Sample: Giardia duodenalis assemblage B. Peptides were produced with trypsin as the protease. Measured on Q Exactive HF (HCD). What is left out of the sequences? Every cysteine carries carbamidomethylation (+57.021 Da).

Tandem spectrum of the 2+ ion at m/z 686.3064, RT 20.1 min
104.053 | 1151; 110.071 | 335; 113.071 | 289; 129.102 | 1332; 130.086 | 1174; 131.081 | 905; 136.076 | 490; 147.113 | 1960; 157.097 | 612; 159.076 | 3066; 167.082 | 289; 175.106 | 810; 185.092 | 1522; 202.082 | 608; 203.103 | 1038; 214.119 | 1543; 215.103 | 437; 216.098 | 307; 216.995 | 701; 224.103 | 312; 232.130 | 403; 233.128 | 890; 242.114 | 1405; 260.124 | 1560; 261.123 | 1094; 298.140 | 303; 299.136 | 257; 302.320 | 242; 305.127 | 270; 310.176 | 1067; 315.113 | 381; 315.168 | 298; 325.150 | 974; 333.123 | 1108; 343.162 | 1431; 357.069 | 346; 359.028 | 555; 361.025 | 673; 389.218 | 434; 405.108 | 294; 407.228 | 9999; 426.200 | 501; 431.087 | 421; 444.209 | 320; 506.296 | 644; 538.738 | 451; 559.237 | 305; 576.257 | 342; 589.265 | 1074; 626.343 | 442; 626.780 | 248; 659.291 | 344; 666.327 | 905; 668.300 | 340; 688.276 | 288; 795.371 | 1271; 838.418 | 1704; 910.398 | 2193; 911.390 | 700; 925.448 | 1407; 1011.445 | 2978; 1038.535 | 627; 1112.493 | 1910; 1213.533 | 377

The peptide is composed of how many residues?
12 residues long.

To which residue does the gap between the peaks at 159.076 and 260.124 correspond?
The gap amounts to 101.048; the matching residue is threonine (T) at residue mass 101.048.

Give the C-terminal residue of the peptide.
Lysine (K).

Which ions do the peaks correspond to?
- 407.23: y3
- 159.08: b2
- 1011.45: y8
- 910.40: y7
- 147.11: y1
- 1112.49: y9
- 260.12: b3
- 185.09: internal-TT-H2O
- 343.16: b4-H2O
- 242.11: b3-H2O
- 129.10: y1-H2O
- 795.37: y6
- 130.09: y1-NH3
- 261.12: internal-PY
- 310.18: y2
- 203.10: internal-TT
- 131.08: a2
- 666.33: y5
- 233.13: internal-PY-CO
- 175.11: internal-TT-CO
- 506.30: y4
- 136.08: imm(Y)
- 389.22: y3-H2O
- 232.13: a3
- 1213.53: y10
- 444.21: b5-H2O
- 559.24: b6-H2O
- 405.11: internal-DEC
- 688.28: b7-H2O
- 626.78: y11-H2O²⁺

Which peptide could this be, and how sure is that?
TGTTTDECVPYK
Confidence: 99%
Alternative assignments: none

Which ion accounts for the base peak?
It is y3 at m/z 407.228: the last 3 residues (PYK), charge 1+.

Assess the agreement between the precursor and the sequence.
The calculated m/z comes out at 686.3085, for an error of -3.0 ppm.

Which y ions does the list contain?
y1, y2, y3, y4, y5, y6, y7, y8, y9 and y10.

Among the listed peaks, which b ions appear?
b2 and b3.